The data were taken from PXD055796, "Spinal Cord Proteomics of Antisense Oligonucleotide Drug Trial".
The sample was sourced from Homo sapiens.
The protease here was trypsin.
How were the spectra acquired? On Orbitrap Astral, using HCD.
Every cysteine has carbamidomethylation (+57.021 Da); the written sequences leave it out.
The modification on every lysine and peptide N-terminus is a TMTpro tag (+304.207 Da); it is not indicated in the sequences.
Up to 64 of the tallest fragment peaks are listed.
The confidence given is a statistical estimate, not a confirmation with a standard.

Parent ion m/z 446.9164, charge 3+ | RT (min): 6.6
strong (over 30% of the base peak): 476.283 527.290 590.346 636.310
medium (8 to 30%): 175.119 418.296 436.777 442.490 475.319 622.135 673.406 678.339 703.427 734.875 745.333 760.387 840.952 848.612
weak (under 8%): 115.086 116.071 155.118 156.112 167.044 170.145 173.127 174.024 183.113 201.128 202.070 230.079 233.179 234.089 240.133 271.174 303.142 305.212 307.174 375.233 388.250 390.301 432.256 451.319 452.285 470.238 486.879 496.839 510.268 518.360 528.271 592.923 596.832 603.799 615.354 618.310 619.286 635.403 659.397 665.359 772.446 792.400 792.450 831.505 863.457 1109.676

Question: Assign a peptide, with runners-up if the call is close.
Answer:
- LGDICTSLR	99%

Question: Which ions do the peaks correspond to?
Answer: 175.119 y1, 271.174 y2-NH3, 305.212 whole tag, 375.233 y3, 390.301 a1, 418.296 b1, 475.319 b2, 476.283 y4, 590.346 b3, 619.286 y5-NH3, 636.310 y5, 703.427 b4, 863.457 b5

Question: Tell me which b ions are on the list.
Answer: b1, b2, b3, b4 and b5.

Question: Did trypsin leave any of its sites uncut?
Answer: Missed cleavages: none.